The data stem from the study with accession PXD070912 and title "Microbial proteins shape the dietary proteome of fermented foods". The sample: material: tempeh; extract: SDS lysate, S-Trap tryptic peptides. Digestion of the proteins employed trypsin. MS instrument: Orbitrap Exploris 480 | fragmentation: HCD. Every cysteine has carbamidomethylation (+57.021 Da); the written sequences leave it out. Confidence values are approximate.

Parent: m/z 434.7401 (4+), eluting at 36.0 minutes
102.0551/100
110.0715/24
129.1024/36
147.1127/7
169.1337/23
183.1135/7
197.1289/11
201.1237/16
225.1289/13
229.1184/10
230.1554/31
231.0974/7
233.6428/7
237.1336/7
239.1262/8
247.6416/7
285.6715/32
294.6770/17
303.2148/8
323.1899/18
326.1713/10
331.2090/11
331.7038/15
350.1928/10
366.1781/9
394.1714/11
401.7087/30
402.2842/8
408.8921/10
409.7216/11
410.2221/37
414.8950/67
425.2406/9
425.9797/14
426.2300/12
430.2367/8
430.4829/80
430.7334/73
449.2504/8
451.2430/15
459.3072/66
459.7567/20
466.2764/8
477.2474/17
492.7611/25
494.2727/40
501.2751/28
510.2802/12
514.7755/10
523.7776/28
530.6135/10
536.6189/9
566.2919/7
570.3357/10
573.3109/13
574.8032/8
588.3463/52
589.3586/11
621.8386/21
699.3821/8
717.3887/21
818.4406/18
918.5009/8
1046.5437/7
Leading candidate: KEVHPVEVTEEGVRK (very strong, 99%)
Modified residues: none | Monoisotopic mass: 1734.9264 Da | Error: +2.8 ppm | Share of listed intensity explained: 88% | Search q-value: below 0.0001 | Precursor neutral mass: 1734.931 Da | Residues the ladder does not order: E2-H4
Fragment assignments:
102.0551/100 <imm. E>
110.0715/24 <imm. H>
129.1024/36 <y1-18>
147.1127/7 <y1>
169.1337/23 <internal PV-28>
183.1135/7 <internal VT-18>
197.1289/11 <internal PV>
201.1237/16 <internal VT>
225.1289/13 <?>
229.1184/10 <internal EV>
230.1554/31 <y4^2>
231.0974/7 <internal TE>
233.6428/7 <?>
237.1336/7 <internal VH>
239.1262/8 <b4-17^2>
247.6416/7 <b4^2>
285.6715/32 <y5-18^2>
294.6770/17 <y5^2>
303.2148/8 <y2>
323.1899/18 <?>
326.1713/10 <internal PVE>
331.2090/11 <?>
331.7038/15 <?>
350.1928/10 <y6-18^2>
366.1781/9 <internal EVH>
394.1714/11 <?>
401.7087/30 <b7-17^2>
402.2842/8 <y3>
408.8921/10 <?>
409.7216/11 <y7^2>
410.2221/37 <b7^2>
414.8950/67 <y11^3>
425.2406/9 <internal PVEV>
425.9797/14 <?>
426.2300/12 <?>
430.2367/8 <precursor-18^4>
430.4829/80 <precursor-17^4>
430.7334/73 <precursor-17^4 isotope>
449.2504/8 <?>
451.2430/15 <b8-17^2>
459.3072/66 <y4>
459.7567/20 <b8^2>
466.2764/8 <a4>
477.2474/17 <b4-17>
492.7611/25 <?>
494.2727/40 <b4>
501.2751/28 <b9-18^2>
510.2802/12 <b9^2>
514.7755/10 <y9-18^2>
523.7776/28 <y9^2>
530.6135/10 <b14^3>
536.6189/9 <y14^3>
566.2919/7 <b10-17^2>
570.3357/10 <y5-18>
573.3109/13 <y10^2>
574.8032/8 <b10^2>
588.3463/52 <y5>
589.3586/11 <?>
621.8386/21 <y11^2>
699.3821/8 <y6-18>
717.3887/21 <y6>
818.4406/18 <y7>
918.5009/8 <b8>
1046.5437/7 <y9>